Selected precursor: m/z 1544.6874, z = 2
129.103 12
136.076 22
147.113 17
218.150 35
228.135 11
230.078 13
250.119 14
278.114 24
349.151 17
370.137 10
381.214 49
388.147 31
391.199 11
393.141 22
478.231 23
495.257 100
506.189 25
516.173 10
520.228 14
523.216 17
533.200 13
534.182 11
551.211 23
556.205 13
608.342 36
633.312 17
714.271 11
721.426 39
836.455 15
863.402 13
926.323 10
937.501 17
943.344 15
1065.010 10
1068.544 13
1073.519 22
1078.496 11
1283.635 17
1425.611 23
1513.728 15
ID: GTNDYYNDPNGNHLTESQMTDLINYAK
Conf.: very high
Modified residues: none | Molecular formula: C131H194N36O49S | Precursor error: +2.8 ppm | Measured neutral mass: 3087.360 Da
Fragment annotation: y1-H2O 129.10; immonium Y 136.08; y1 147.11; y2 218.15; IN internal 228.14; ND internal 230.08; YN-CO internal 250.12; YN internal 278.11; NYA internal 349.15; b4-H2O 370.14; y3 381.21; b4 388.15; INY internal 391.20; NDY internal 393.14; y4-NH3 478.23; y4 495.26; PNGNH internal 520.23; a5 523.22; b5-H2O 533.20; b5-NH3 534.18; b5 551.21; NDYY internal 556.21; y5 608.34; PNGNHL internal 633.31; b6 714.27; y6 721.43; y7 836.46; b8-NH3 926.32; y8 937.50; b8 943.34; y19-NH3^2 1065.01; y9 1068.54; y19^2 1073.52; y11 1283.64; y13 1513.73

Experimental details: Proteolysis: trypsin. Mass spectrometer Orbitrap Fusion Lumos, fragmentation HCD.